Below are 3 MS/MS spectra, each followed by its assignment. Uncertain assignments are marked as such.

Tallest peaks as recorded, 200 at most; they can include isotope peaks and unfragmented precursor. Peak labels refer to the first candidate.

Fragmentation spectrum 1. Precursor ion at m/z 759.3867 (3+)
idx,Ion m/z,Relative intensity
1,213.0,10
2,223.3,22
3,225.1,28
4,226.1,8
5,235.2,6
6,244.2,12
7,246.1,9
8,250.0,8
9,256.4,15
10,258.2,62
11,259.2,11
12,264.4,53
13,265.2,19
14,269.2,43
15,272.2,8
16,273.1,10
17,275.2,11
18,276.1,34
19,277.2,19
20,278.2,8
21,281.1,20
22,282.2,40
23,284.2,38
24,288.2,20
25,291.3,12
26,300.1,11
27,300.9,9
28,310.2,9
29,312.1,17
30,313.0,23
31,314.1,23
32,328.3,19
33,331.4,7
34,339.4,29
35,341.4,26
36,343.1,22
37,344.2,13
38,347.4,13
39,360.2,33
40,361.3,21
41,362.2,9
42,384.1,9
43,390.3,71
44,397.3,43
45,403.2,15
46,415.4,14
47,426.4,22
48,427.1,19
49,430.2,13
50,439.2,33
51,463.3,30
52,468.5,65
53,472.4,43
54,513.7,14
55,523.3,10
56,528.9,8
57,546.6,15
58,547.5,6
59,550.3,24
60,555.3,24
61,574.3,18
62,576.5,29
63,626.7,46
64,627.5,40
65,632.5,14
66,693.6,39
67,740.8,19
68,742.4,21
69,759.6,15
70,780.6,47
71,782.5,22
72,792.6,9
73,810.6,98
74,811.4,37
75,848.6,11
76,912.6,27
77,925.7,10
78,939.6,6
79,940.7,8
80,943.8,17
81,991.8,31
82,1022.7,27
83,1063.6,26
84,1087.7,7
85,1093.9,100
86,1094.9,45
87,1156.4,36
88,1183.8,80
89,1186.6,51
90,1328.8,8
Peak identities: y2 = 276.1, y3 = 390.3, y5 = 546.6, y6 = 693.6, y6^2 = 347.4, y7 = 792.6, y8 = 939.6, y10 = 1183.8, b2 = 256.4, b6 = 626.7, b8 = 810.6, b10 = 1022.7, b11 = 1093.9, b8 M+1 = 811.4, b11 M+1 = 1094.9
Hits:
#1 RVVVTAPSPDAPM[+15.9949]FVM[+15.9949]GVNEK (prob. 99%)
Molecular formula: C99H162N26O31S2; Precursor mass error: +1.8 ppm; Bond coverage: 11 of 20; Organism: Mus musculus; Neutral mass: 2275.138 Da

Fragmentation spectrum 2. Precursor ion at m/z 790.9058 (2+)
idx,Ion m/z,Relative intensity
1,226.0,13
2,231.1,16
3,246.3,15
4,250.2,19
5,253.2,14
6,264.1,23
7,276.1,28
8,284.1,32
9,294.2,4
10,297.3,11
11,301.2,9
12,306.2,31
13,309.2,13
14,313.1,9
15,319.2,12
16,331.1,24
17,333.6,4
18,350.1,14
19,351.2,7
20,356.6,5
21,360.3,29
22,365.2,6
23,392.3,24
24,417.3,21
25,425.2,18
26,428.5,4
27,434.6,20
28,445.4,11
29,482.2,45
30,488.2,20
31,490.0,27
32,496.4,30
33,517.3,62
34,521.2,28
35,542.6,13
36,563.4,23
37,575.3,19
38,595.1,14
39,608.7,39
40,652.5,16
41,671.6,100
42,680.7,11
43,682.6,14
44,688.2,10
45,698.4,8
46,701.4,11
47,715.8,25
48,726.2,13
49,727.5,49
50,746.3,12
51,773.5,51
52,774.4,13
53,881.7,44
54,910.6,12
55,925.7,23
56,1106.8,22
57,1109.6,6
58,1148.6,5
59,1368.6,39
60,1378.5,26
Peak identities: y3 = 331.1, y4 = 445.4, y6 = 671.6, y8 = 881.7, y13 = 1368.6, b5 = 496.4, b9 = 910.6, y4-NH3 = 428.5
Hits:
#1 IVPGEGM[+15.9949]PLPENPSK (prob. 99%)
Molecular formula: C69H113N17O23S; Precursor mass error: +3.4 ppm; Bond coverage: 6 of 14; Organism: Mus musculus; Neutral mass: 1579.797 Da

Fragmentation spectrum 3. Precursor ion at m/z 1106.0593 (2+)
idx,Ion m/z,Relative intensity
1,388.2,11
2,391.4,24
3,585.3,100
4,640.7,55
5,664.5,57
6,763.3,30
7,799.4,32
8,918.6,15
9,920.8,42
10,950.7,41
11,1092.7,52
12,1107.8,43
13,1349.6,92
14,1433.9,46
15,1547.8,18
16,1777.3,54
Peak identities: y10 = 1092.7, y13 = 1433.9, y6 or b6 = 664.5, b14 or y14 = 1547.8
Hits:
#1 LGEHNINVLEGNEQFIDAAK (prob. 60%)
#2 anything else (prob. 40%)
Neutral mass: 2210.104 Da

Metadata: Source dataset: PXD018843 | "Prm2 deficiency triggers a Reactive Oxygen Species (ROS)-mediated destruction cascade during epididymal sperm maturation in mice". The sample derives from Mus musculus. The study asks how loss of protamine 2 causes secondary sperm defects in mice. Epididymal sperm proteomes of Prm2-deficient, heterozygous and wild-type males were compared by label-free quantitative proteomics. The digestion used trypsin. MS2 spectra: CID, acquired on LTQ Orbitrap Elite. Fragment m/z values are accurate only to about 0.5.